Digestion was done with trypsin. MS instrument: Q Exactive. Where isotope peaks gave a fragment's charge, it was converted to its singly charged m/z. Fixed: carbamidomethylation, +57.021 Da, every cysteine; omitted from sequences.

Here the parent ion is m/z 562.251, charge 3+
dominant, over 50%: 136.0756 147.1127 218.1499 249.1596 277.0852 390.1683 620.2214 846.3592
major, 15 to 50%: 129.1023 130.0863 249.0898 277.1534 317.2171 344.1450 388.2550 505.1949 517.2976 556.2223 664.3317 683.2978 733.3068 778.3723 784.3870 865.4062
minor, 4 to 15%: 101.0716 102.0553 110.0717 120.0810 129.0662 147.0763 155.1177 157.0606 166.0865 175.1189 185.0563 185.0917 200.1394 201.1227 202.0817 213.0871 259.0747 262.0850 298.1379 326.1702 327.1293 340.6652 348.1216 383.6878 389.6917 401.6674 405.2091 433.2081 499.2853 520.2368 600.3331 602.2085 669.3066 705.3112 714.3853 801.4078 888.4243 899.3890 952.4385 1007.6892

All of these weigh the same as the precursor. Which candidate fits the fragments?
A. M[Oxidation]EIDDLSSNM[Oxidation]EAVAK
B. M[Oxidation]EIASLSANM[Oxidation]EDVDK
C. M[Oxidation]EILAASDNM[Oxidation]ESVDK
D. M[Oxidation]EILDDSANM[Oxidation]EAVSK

A
Ion matches (b and y): 16 for A, 3 for B, 4 for C and 8 for D.

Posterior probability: 99%
Peak annotations:
620.2214 → b5
218.1499 → y2
277.0852 → b2
147.1127 → y1
390.1683 → b3
517.2976 → y5
129.1023 → y1-H2O
130.0863 → y1-NH3
388.2550 → y4
865.4062 → y8
778.3723 → y7
664.3317 → y6
249.0898 → a2
556.2223 → b5-CH4SO
505.1949 → b4
317.2171 → y3
344.1450 → int(IDD)
733.3068 → b6
801.4078 → y8-CH4SO
602.2085 → b5-H2O
600.3331 → y6-CH4SO
259.0747 → b2-H2O
952.4385 → y9
669.3066 → b6-CH4SO
201.1227 → y2-NH3
389.6917 → y7(2+)
202.0817 → int(SN)
213.0871 → b2-CH4SO
705.3112 → a6
348.1216 → int(M[Oxidation]EA)
433.2081 → y8(2+)
326.1702 → b3-CH4SO
499.2853 → y5-H2O
102.0553 → E immonium
200.1394 → y2-H2O
262.0850 → int(NM[Oxidation])